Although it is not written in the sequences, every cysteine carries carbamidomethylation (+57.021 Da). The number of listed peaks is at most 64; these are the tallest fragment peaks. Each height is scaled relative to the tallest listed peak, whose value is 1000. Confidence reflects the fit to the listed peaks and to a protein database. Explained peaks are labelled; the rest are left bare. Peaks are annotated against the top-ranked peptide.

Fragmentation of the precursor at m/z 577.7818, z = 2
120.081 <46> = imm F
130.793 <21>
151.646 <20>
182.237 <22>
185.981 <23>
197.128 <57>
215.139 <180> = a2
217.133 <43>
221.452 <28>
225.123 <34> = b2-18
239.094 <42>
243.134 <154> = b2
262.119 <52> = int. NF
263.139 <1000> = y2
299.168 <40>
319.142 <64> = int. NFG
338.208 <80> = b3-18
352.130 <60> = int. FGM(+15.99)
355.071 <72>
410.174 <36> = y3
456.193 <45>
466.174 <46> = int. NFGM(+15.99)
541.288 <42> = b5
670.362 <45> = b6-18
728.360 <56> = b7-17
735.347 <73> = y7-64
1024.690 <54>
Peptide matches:
* ELLANFGM(+15.99)PF (likely, 80%)
* anything else (unlikely, 20%)

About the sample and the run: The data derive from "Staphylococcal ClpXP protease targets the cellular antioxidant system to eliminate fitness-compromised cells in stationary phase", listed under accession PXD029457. Sample origin: Staphylococcus aureus. Peptides were generated by digestion with trypsin. Run on Orbitrap Fusion Lumos.